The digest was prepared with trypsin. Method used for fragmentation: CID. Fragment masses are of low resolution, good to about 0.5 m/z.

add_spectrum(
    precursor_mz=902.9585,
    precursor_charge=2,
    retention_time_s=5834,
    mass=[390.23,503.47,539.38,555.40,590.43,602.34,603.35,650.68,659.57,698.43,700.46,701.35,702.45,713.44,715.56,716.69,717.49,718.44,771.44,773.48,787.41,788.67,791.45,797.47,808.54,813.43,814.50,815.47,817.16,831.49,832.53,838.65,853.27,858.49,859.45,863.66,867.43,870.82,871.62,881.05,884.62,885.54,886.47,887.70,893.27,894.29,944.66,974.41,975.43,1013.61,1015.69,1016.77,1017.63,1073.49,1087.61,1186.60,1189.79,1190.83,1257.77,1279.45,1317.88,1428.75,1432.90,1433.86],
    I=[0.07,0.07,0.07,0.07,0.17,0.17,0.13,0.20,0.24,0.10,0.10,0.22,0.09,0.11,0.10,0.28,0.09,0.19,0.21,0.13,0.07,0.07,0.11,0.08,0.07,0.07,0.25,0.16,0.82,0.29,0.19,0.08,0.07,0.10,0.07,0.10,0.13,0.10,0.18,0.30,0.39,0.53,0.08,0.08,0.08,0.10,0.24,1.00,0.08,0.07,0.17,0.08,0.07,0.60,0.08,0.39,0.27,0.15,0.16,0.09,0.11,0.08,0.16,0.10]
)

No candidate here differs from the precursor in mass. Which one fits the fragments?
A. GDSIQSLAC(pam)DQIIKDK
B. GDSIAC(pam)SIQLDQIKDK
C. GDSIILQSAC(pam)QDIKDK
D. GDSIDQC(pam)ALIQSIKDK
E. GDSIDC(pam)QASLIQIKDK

Chosen: D (GDSIDQC(pam)ALIQSIKDK).

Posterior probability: 90%
Fragment annotation:
y3+: 390.23
y4+: 503.47
y5+: 590.43
y6+: 718.44
y7+: 831.49
y8+: 944.66
y9+: 1015.69
y10+: 1189.79
y11+: 1317.88
y11++: 659.57
y12+: 1432.90
y14++: 817.16
b9+: 974.41
b10+: 1087.61
y6-H2O+: 700.46
y7-H2O+: 813.43
y7-NH3+: 814.50
b7-NH3+ or y13++: 773.48
p-H2O++: 894.29
y7-NH3+ iso1: 815.47
y7+ iso1: 832.53
b9+ iso1: 975.43
y9+ iso1: 1016.77
y10+ iso1: 1190.83
y12+ iso1: 1433.86